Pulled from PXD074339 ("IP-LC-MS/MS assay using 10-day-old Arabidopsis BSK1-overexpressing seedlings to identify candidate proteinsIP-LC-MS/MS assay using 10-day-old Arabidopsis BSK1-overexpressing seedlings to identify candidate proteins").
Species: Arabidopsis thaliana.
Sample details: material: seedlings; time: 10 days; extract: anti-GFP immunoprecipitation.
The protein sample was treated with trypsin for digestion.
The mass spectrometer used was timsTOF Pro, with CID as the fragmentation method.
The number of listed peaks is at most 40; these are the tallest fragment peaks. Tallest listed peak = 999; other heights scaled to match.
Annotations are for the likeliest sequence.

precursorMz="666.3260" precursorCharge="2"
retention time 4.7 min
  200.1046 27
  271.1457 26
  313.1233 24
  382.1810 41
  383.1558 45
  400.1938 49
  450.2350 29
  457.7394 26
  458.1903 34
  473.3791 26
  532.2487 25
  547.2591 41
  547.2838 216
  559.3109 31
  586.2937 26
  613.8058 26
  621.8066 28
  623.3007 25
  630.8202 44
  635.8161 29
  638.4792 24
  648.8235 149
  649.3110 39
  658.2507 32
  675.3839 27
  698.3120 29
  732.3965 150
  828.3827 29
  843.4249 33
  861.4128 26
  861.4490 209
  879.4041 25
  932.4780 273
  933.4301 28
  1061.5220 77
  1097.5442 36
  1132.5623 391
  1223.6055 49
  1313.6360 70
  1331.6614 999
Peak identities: {"200.1046": "b2", "271.1457": "b3", "383.1558": "b4-NH3", "457.7394": "y9-H2O 2+", "621.8066": "y12-H2O 2+", "732.3965": "y7", "843.4249": "y8-H2O", "932.4780": "y9", "1061.5220": "y10", "1132.5623": "y11", "1331.6614": "prec"}
Candidate: AQAEAEGKPSESK
Match confidence: probable
Calculated mass: 1330.6365 Da
Error: +0.7 ppm
Explained intensity: 59%
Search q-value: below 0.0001
Measured neutral mass: 1330.637 Da